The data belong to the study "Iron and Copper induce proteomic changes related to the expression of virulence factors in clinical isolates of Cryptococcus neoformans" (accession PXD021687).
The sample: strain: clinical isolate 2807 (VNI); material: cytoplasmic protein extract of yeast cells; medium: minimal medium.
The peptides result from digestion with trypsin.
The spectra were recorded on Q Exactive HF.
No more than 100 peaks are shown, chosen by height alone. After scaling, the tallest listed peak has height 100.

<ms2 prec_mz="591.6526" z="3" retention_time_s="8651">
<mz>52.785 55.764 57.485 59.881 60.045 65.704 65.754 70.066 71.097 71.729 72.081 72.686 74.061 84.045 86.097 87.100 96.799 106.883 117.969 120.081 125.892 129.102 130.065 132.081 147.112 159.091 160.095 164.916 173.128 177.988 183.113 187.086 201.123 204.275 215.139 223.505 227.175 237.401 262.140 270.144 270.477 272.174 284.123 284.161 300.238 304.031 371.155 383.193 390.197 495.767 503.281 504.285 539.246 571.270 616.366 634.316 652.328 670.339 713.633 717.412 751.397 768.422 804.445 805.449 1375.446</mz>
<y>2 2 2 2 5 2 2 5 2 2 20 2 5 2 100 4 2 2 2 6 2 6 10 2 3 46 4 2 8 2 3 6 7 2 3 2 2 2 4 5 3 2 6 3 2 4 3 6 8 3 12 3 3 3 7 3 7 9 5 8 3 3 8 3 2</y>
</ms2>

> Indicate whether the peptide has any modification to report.
No, nothing to report.

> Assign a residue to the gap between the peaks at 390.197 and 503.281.
Peak-to-peak difference 113.084; matches leucine or isoleucine (L/I), residue mass 113.084.

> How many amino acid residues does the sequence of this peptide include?
A total of 16 residues.

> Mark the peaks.
147.112: y1 +K; 74.061: y1^2; 262.140: y2 +D; 390.197: y3 +Q; 503.281: y4 +L; 616.366: y5 +L; 717.412: y6 +T; 804.445: y7 +S; 495.767: y8^2 +W; 201.123: b2 +LS; 571.270: b6; 670.339: b7 +V; 129.102: y1-H2O; 187.086: y3-NH3^2; 183.113: b2-H2O; 270.144: b3-H2O; 652.328: b7-H2O; 173.128: a2; 215.139: int(TL); 227.175: int(LL); 284.123: int(PAD); 371.155: int(SPAD); 383.193: int(PADV); 60.045: immonium S; 70.066: immonium P; 72.081: immonium V; 84.045: immonium Q-NH3; 86.097: immonium L/I; 159.091: immonium W; 87.100: immonium L/I+i; 160.095: immonium W+i; 504.285: y4+i; 805.449: y7+i

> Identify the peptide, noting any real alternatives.
LSSPADVIWSTLLQDK, 99%

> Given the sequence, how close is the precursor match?
The calculated m/z equals 591.6525; accordingly, the error equals +0.2 ppm.